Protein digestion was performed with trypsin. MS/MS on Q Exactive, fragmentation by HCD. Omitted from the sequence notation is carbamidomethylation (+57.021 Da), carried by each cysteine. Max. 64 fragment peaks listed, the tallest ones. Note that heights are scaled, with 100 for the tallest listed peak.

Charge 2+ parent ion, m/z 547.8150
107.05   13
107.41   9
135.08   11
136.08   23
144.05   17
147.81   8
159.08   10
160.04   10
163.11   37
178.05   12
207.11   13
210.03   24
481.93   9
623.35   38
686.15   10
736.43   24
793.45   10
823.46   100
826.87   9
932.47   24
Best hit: TGISLTFVTR
Certainty: 0.90
Modified residues: none | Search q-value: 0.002 | Order not fixed by the main ion series: T1-G2, T6-R10
Peaks accounted for: b2+ 159.08, y5+ 623.35, y6+ 736.43, y7+ 823.46